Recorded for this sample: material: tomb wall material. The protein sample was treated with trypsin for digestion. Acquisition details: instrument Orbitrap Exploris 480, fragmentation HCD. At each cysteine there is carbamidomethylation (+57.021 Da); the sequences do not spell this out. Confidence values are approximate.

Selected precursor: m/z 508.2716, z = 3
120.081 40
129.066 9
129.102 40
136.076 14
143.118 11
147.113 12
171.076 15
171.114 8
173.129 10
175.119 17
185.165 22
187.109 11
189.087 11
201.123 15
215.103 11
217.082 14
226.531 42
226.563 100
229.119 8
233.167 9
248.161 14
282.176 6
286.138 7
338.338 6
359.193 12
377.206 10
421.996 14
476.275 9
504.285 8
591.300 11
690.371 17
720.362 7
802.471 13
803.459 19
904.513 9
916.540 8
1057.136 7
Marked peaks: 147.11 y1 +K, 248.16 y2 +T, 377.21 y3 +E, 476.28 y4 +V, 591.30 y5 +D, 690.37 y6 +V, 803.46 y7 +I, 916.54 y8 +L, 217.08 b2 +TD, 720.36 b6, 129.10 y1-H2O, 359.19 y3-H2O, 189.09 a2, 504.29 internal-FDKL, 120.08 imm. F
Call: TDFDKLIVDVETK
Match probability: 98%
Formula: C68H111N15O24 | Share of listed intensity explained: 39% | Cleavages seen: 9 of 12 | Measured neutral mass: 1521.793 Da